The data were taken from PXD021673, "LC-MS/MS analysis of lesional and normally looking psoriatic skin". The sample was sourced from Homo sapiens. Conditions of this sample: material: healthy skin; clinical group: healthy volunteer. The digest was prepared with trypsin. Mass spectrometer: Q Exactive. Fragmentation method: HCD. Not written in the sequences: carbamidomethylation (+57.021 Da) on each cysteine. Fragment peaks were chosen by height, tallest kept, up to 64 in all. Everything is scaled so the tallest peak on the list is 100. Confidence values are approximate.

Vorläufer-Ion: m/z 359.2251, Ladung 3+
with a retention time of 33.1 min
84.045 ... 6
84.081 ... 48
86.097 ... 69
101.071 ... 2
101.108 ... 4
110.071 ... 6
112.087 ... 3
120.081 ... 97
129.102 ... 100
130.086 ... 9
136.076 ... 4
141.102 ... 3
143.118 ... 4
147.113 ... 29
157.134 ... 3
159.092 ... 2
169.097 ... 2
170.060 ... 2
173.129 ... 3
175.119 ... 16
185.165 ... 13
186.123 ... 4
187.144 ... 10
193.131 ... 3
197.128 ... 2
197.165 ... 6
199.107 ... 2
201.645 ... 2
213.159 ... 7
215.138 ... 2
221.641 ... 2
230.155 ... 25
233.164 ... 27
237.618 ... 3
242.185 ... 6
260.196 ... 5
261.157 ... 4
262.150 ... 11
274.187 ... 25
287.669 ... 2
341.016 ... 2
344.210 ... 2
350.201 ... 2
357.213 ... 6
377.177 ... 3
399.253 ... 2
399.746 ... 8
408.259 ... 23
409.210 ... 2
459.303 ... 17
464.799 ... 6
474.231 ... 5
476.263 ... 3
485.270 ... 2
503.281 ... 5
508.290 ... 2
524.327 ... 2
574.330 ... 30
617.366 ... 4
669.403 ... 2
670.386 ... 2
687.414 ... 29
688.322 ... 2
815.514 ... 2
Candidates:
- FIKIDGKVR 0.75
- FLKIDGKVR 0.20
Leucine and isoleucine cannot be told apart here.
Precursor neutral mass: 1074.653 Da
Interpreted peaks, taking the likeliest candidate: 84.081 imm(K-NH3), 86.097 imm(L/I), 101.108 imm(K), 112.087 imm(R-NH3), 120.081 imm(F), 175.119 y1, 186.123 b3-H2O++, 193.131 y3-NH3++, 201.645 y3++, 221.641 y4-NH3++, 230.155 y4++, 233.164 a2, 242.185 int. IK, 261.157 b2, 274.187 y2, 287.669 y5++, 344.210 y6++, 357.213 int. KID, 399.253 y7-H2O++, 399.746 y7-NH3++, 408.259 y7++, 459.303 y4, 464.799 y8++, 574.330 y5, 617.366 b5, 669.403 y6-H2O, 670.386 y6-NH3, 687.414 y6, 815.514 y7